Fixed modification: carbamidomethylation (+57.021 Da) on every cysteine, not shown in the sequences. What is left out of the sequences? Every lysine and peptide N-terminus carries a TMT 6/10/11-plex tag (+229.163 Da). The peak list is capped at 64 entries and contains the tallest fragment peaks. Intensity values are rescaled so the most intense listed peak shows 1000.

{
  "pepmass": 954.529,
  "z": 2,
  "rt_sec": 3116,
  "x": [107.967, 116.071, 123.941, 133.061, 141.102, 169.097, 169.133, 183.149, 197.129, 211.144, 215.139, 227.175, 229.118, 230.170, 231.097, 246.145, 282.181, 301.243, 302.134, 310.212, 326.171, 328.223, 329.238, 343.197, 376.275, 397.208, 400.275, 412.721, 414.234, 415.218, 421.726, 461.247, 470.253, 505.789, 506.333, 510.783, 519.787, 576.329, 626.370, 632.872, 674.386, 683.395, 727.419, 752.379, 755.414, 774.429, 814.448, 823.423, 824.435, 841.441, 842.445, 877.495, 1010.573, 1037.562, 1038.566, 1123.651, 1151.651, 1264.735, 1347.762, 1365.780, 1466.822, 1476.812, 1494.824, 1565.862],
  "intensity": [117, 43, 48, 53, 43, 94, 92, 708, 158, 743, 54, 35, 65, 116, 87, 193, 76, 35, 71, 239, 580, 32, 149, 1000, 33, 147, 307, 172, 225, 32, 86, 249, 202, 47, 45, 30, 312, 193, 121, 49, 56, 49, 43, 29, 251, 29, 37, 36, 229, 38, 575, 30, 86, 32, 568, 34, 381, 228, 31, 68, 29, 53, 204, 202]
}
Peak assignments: y1 = 133.061; y2 = 246.145; y3 = 343.197; y4 = 414.234; b1 = 329.238; b2 = 400.275; b4 = 626.370; b5 = 755.414; b6 = 842.445; b8 = 1038.566; b9 = 1151.651; b10 = 1264.735; b11 = 1365.780; b12 = 1494.824; b13 = 1565.862; y2-17 = 229.118; y3-17 = 326.171; y4-17 = 397.208; b6-18 = 824.435; b11-18 = 1347.762; b12-18 = 1476.812; a1 = 301.243; a5 = 727.419; a6 = 814.448; a8 = 1010.573; a9 = 1123.651; a12 = 1466.822; internal-AP-28 = 141.102; internal-AP = 169.097; internal-PV-28 = 169.133; internal-PL-28 = 183.149; internal-PV = 197.129; internal-PL = 211.144; internal-LT = 215.139; internal-LL = 227.175; internal-TE = 231.097; internal-APL = 282.181; internal-TEA = 302.134; internal-PVL = 310.212; internal-LLT = 328.223; internal-LTEA = 415.218; cleaved tag = 230.170
Peptide call: VAPEESPVLLTEAPLN
Chance of being right: 0.99
Formula: C83[13C]4H143N18[15N]O28
Monoisotopic mass: 1907.0454 Da
Share of listed intensity explained: 82%
Measured neutral mass: 1907.043 Da
Order not fixed by the main ion series: P3-E4, P7-V8

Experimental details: The sample originates from Eriocheir sinensis. Recorded for this sample: material: androgenic gland. The digest was prepared with trypsin. Spectra from Q Exactive HF, fragmentation method HCD.